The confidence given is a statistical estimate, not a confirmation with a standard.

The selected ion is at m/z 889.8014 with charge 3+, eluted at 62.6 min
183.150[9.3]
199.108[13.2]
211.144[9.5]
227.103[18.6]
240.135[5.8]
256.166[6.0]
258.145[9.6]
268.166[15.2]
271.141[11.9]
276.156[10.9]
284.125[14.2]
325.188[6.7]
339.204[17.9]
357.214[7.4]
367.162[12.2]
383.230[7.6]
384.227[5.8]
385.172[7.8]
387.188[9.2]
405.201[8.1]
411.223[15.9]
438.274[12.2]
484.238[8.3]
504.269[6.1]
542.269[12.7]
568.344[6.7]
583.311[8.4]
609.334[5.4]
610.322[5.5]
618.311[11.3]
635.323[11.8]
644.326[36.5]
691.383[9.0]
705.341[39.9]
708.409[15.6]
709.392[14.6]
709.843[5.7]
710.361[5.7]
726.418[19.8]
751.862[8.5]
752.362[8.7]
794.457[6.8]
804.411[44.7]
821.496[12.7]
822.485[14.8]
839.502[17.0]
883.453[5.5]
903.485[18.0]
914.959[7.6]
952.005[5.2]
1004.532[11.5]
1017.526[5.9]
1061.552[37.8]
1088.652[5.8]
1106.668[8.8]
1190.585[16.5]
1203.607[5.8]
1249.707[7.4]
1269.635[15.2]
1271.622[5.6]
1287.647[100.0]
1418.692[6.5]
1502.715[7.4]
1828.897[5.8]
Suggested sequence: AALTVGNVLPLGE[Methyl]MPEGTVVSNVEEK - fairly confident, 90%
Molecular formula: C116H195N29O40S
Error: -0.5 ppm
Bonds covered: 17 of 25
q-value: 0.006
Organism: Gibberella zeae
Order not shown by the fragments: A1-L3, V5-V8, P10-G12, E25-K26
Fragment ions:
183.15: internal LP-28
199.11: internal PE-28
211.14: internal LP
227.10: internal PE
256.17: b3
258.15: y2-18
268.17: internal PLG
271.14: internal VGN
276.16: y2
284.13: internal PEG
339.20: b4-18
357.21: b4
384.23: internal GNVL
385.17: internal PEGT
387.19: y3-18
405.20: y3
411.22: internal PLGE[Methyl]
438.27: b5-18
484.24: internal PEGTV
504.27: y4
542.27: internal PLGE[Methyl]M
583.31: internal PEGTVV
609.33: b7-18
610.32: b7-17
618.31: y5
635.32: y12-18^2+
644.33: y12^2+
705.34: y6
708.41: b8-18
709.39: b8-17
709.84: y13^2+
726.42: b8
804.41: y7
821.50: b9-18
822.49: b9-17
839.50: b9
903.49: y8
914.96: y17^2+
1004.53: y9
1061.55: y10
1088.65: b12-18
1106.67: b12
1190.59: y11
1249.71: b13
1269.64: y12-18
1287.65: y12
1418.69: y13
1828.90: y17

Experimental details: The material is from Fusarium graminearum. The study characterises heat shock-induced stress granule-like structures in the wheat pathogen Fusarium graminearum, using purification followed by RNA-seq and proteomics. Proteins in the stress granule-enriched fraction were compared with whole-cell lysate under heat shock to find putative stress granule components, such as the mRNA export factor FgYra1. Enzymatic digestion was performed using trypsin. Instrument | Q Exactive.